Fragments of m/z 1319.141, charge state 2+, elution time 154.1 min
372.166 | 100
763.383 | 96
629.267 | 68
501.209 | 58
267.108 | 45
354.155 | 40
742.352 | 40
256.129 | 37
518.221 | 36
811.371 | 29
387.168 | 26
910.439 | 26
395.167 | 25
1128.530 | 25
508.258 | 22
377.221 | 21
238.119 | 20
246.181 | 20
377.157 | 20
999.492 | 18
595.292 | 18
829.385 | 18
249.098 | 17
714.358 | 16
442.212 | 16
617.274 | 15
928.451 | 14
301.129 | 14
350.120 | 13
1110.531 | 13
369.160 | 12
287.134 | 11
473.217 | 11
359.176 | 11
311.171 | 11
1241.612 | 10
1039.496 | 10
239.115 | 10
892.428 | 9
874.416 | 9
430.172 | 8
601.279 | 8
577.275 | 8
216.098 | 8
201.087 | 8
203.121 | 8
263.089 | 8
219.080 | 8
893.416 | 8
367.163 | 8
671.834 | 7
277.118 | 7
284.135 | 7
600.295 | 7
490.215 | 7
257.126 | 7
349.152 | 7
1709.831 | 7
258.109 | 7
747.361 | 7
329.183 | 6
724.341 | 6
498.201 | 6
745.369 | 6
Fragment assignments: 201.087 -> int. AE; 216.098 -> int. TN; 219.080 -> int. SM; 238.119 -> int. PAS-H2O; 239.115 -> int. HE-CO; 246.181 -> y2; 249.098 -> int. HE-H2O; 256.129 -> int. PAS; 257.126 -> int. NAA; 258.109 -> int. EQ; 263.089 -> int. MM; 267.108 -> int. HE; 277.118 -> int. FE; 287.134 -> int. TNA; 301.129 -> int. YH; 311.171 -> int. QLS-H2O; 329.183 -> int. QLS; 350.120 -> int. SMM; 354.155 -> b3-H2O; 372.166 -> b3; 377.157 -> int. HEQ-H2O; 377.221 -> y3; 387.168 -> int. PASM; 395.167 -> int. HEQ; 430.172 -> int. YHE; 473.217 -> a4; 501.209 -> b4; 508.258 -> y4; 595.292 -> y5; 617.274 -> int. PASMMV; 629.267 -> b5; 671.834 -> b12^2; 714.358 -> a6; 724.341 -> b6-H2O; 742.352 -> b6; 745.369 -> y7-H2O; 763.383 -> y7; 811.371 -> b7-H2O; 829.385 -> b7; 874.416 -> y8-H2O; 892.428 -> y8; 910.439 -> b8-H2O; 928.451 -> b8; 999.492 -> b9; 1039.496 -> y9; 1110.531 -> y10; 1128.530 -> b10; 1241.612 -> b11; 1709.831 -> y16
Assignment: AYHEQLSVAEITNAAFEPASMMVK
Estimated confidence: 99%
PTMs: none | Formula: C116H181N29O37S2 | Calculated mass: 2636.2615 Da | Share of listed intensity explained: 87% | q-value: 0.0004

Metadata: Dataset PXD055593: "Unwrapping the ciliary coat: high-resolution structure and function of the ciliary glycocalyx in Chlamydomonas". The sample was obtained from Chlamydomonas reinhardtii. Sample details: strain: M32; genotype: wild type; material: isolated cilia. Protein cleavage by trypsin. The fragmentation method was HCD, and the measurements were made on Q Exactive HF.